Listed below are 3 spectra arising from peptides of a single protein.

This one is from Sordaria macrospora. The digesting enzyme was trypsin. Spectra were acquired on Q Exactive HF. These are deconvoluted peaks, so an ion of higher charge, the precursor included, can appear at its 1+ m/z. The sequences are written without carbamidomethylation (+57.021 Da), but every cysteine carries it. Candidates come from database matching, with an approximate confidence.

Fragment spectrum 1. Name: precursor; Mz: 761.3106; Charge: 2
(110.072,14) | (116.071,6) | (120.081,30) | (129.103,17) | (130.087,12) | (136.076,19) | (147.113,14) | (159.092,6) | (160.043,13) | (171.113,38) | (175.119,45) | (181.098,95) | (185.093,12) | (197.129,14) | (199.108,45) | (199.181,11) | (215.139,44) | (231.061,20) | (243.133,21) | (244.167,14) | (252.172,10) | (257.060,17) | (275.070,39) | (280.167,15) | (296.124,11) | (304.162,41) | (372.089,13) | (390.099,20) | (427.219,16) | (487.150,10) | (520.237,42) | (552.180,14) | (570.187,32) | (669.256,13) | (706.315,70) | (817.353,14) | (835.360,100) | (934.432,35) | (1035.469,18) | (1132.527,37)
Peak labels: 159.092 (imm W) | 160.043 (b1) | 171.113 (PT-CO internal) | 175.119 (y1) | 181.098 (PT-H2O internal) | 199.108 (PT internal) | 231.061 (DD internal) | 257.060 (b2-H2O) | 275.070 (b2) | 304.162 (y2) | 372.089 (b3-H2O) | 390.099 (b3) | 427.219 (PTVE internal) | 487.150 (b4) | 520.237 (y4) | 570.187 (b5-H2O) | 669.256 (b6-H2O) | 706.315 (y5) | 817.353 (y6-H2O) | 835.360 (y6) | 934.432 (y7) | 1035.469 (y8) | 1132.527 (y9)
Proposed peptide: [+27.9949]-MDDPTVEWSEER
Chance of being right: 0.85

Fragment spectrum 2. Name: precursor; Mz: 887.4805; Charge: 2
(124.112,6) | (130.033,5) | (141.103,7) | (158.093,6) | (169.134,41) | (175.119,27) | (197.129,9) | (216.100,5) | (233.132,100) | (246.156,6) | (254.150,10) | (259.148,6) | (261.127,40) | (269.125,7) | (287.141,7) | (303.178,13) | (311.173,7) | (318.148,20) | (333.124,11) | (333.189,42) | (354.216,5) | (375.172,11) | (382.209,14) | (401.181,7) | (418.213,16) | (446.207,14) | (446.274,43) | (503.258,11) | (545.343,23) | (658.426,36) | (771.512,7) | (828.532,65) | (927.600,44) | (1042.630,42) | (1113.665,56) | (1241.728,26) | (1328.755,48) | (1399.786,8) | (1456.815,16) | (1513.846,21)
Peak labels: 158.093 (y1-NH3) | 175.119 (y1) | 197.129 (b2-CH4SO) | 216.100 (SQ internal) | 233.132 (a2) | 246.156 (y2) | 254.150 (b3-CH4SO) | 261.127 (b2) | 311.173 (b4-CH4SO) | 318.148 (b3) | 333.189 (y3) | 375.172 (b4) | 382.209 (b5-CH4SO) | 418.213 (a5) | 446.207 (b5) | 446.274 (y4) | 545.343 (y5) | 658.426 (y6) | 771.512 (y7) | 828.532 (y8) | 927.600 (y9) | 1042.630 (y10) | 1113.665 (y11) | 1241.728 (y12) | 1328.755 (y13) | 1399.786 (y14) | 1456.815 (y15) | 1513.846 (y16)
Proposed peptide: M[+15.9949]IGGASQADVGILVISAR
Chance of being right: 0.99

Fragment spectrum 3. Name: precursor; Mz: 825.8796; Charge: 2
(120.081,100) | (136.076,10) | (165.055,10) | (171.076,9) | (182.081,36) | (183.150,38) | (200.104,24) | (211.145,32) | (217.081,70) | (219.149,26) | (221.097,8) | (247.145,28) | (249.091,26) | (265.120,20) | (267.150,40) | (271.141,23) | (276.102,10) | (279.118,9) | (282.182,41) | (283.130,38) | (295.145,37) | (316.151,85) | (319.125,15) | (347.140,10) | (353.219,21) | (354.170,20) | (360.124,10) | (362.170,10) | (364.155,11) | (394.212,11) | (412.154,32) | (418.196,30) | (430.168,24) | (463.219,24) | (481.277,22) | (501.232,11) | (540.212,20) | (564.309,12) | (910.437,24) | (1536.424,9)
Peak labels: 120.081 (imm F) | 136.076 (imm Y) | 182.081 (y1) | 183.150 (PI-CO internal) | 200.104 (AQ internal) | 211.145 (PI internal) | 217.081 (b2) | 219.149 (VF-CO internal) | 221.097 (M[+15.9949]T-CO internal) | 247.145 (VF internal) | 249.091 (M[+15.9949]T internal) | 265.120 (y2-H2O) | 267.150 (FF-CO internal) | 271.141 (AAQ internal) | 276.102 (QM[+15.9949] internal) | 279.118 (FM internal) | 282.182 (PIA internal) | 283.130 (y2) | 295.145 (FF internal) | 316.151 (b3) | 347.140 (AQM[+15.9949] internal) | 353.219 (PIAA internal) | 362.170 (DVF internal) | 394.212 (VFF internal) | 412.154 (y3-H2O) | 430.168 (y3) | 463.219 (b4) | 481.277 (PIAAQ internal) | 540.212 (y4-H2O) | 910.437 (y8)
Proposed peptide: TDVFFMPIAAQM[+15.9949]TY
Chance of being right: 0.99

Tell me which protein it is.
Elongation factor 1-alpha (SMACR_03426, A0A8S8ZCE2).

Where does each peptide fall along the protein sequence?
MIGGASQADVGILVISAR (396-413), MDDPTVEWSEER (449-460), TDVFFMPIAAQMTY (481-494).

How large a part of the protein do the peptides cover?
The protein has 733 residues and they cover 44 of them (6%).